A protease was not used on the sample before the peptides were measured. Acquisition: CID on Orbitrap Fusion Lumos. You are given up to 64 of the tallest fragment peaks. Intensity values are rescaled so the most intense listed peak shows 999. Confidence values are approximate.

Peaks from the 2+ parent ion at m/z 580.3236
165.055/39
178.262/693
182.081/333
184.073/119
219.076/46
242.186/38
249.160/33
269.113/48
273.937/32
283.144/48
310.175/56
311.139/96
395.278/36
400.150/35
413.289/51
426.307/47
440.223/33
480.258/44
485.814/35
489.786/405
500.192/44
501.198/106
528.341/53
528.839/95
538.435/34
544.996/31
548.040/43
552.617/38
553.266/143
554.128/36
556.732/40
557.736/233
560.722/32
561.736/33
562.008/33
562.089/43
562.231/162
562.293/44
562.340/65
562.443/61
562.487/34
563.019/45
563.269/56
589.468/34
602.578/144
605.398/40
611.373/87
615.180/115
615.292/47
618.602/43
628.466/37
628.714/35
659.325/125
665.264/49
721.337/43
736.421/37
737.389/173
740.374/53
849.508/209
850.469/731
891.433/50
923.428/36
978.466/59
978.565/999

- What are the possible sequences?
    YFLEALLKY [almost certain]

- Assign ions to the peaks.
  182.081 = y1, 310.175 = y2, 736.421 = y6, 849.508 = y7, 311.139 = b2, 553.266 = b4, 737.389 = b6, 850.469 = b7, 978.565 = b8, 489.786 = b8^2, 283.144 = a2, 242.186 = LK internal, 426.307 = ALLK internal